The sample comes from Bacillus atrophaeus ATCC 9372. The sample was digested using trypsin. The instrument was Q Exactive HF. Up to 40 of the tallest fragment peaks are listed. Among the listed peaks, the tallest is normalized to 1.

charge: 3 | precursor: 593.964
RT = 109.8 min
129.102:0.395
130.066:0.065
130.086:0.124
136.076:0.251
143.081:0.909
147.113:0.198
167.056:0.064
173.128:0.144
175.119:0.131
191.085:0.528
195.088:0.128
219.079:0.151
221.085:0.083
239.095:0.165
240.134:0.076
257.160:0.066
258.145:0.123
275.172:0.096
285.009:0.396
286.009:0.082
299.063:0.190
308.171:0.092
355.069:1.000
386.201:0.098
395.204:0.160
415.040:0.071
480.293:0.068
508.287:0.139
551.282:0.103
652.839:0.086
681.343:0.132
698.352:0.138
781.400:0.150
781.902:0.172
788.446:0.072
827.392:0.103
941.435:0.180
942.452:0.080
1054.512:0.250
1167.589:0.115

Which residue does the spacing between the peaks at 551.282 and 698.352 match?
The two peaks differ by 147.070; this matches phenylalanine (F), residue mass 147.068.

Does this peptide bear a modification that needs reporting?
Negative.

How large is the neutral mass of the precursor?
Neutral mass: 1778.870 Da; formula: (m/z − 1.00728) × 3.

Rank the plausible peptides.
SMTVGHIINEFFEQK (confidence 99%)

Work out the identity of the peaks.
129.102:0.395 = y1-H2O
130.066:0.065 = ?
130.086:0.124 = y1-NH3
136.076:0.251 = ?
143.081:0.909 = ?
147.113:0.198 = y1
167.056:0.064 = ?
173.128:0.144 = ?
175.119:0.131 = ?
191.085:0.528 = a2
195.088:0.128 = ?
219.079:0.151 = b2
221.085:0.083 = ?
239.095:0.165 = ?
240.134:0.076 = ?
257.160:0.066 = y2-H2O
258.145:0.123 = y2-NH3
275.172:0.096 = y2
285.009:0.396 = ?
286.009:0.082 = ?
299.063:0.190 = ?
308.171:0.092 = internal-GHI
355.069:1.000 = ?
386.201:0.098 = y3-H2O
395.204:0.160 = internal-TVGH
415.040:0.071 = ?
480.293:0.068 = ?
508.287:0.139 = ?
551.282:0.103 = y4
652.839:0.086 = y10^2
681.343:0.132 = y11^2
698.352:0.138 = y5
781.400:0.150 = y13^2
781.902:0.172 = y13^2 M+1
788.446:0.072 = ?
827.392:0.103 = y6
941.435:0.180 = y7
942.452:0.080 = ?
1054.512:0.250 = y8
1167.589:0.115 = y9